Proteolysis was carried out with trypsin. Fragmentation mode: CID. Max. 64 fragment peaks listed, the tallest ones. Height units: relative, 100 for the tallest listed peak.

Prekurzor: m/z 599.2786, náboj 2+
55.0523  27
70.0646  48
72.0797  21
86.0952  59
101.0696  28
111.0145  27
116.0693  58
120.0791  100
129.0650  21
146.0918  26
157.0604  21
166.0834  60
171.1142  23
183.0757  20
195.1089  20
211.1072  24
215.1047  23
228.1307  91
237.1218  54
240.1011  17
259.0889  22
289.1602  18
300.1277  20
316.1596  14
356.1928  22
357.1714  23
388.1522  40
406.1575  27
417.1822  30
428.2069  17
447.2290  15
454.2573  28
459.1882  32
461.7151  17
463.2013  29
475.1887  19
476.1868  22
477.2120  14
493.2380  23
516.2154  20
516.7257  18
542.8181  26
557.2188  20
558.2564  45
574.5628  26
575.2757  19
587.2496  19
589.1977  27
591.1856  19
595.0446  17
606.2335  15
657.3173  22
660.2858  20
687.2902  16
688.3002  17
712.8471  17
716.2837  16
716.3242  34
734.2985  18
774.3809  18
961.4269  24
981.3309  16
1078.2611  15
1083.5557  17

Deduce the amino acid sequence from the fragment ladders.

Taking the precursor at m/z 599.2786 with its charge of 2+, we get a neutral mass of 1196.543 Da.

y-ion series, C-terminus onward, starting at 19.018 (water plus a proton):
y1 166.0834: +147.0656 = F
y2 237.1218: +71.0384 = A
y4 493.2380: +256.1162 = tentatively Q + Q
Subtract the last y ion from the whole peptide (MH+): 704.31 = an unassigned stretch

b series, reading in from the N-terminus, initial value a proton (1.007):
b2 259.0889: +258.0816 = tentatively E + E
b3 406.1575: +147.0686 = F
b5 606.2335: +200.0760 = a gap that fits A + E (order open)
b? 961.4269: +355.1934 = an unassigned stretch
The gap from the last b ion to the whole peptide (MH+, less water) is 218.11, which corresponds to a gap that fits A + F (order open)

The complement of y 493.2380 lies 99.09 from b 606.2335: V

Reading, N- to C-terminus: {258.0816}F{200.0760}V{256.1162}AF (unresolved stretches are given as masses).

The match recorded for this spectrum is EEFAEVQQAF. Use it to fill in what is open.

EE accounts for the 258.0816 gap (calc. 258.085).
AE accounts for the 200.0760 gap (calc. 200.080).
QQ accounts for the 256.1162 gap (calc. 256.117).
The peptide's calculated mass is 1196.535 Da.

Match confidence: secure, 99%
Assigned peaks: 72.0797 is imm(V), 101.0696 is imm(Q), 120.0791 is imm(F), 166.0834 is y1, 237.1218 is y2, 259.0889 is b2, 356.1928 is internal VQQ, 357.1714 is internal EVQ, 388.1522 is b3-H2O, 406.1575 is b3, 428.2069 is internal AEVQ, 459.1882 is b4-H2O, 493.2380 is y4, 575.2757 is y5-NH3, 606.2335 is b5, 687.2902 is b6-H2O, 774.3809 is y7-H2O, 961.4269 is b8